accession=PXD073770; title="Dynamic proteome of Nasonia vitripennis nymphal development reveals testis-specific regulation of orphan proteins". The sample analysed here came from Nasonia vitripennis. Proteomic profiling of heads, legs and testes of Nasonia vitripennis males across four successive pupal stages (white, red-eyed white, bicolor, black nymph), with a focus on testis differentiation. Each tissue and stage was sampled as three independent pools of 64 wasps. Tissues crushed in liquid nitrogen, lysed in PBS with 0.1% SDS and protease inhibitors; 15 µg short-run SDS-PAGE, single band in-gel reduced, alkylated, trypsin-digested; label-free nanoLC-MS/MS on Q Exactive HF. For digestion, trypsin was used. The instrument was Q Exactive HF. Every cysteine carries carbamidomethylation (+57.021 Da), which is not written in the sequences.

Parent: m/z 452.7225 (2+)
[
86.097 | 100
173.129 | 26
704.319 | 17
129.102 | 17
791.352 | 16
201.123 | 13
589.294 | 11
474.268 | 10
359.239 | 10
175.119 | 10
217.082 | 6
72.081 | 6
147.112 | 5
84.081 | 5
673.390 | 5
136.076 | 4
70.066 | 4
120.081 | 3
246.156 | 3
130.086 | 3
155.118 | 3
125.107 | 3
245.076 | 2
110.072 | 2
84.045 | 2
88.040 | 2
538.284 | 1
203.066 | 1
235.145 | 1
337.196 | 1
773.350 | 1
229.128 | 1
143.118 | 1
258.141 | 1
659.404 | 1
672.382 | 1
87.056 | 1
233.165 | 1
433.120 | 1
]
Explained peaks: 86.097 (imm(L/I)), 88.040 (imm(D)), 173.129 (a2), 175.119 (y1), 201.123 (b2), 203.066 (int. SD), 229.128 (y2-17), 246.156 (y2), 359.239 (y3), 433.120 (int. SDDD), 474.268 (y4), 589.294 (y5), 704.319 (y6), 773.350 (y7-18), 791.352 (y7)
First choice: LSDDDIAR
Est. probability: 0.99
Mods: none; Elemental formula: C36H61N11O16; Calculated monoisotopic mass: 903.4298 Da; Share of listed intensity explained: 74%; Cleavages seen: 7 of 7; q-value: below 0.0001; Organism: Nasonia vitripennis; Measured neutral mass: 903.430 Da; Residues whose order the peaks leave open: none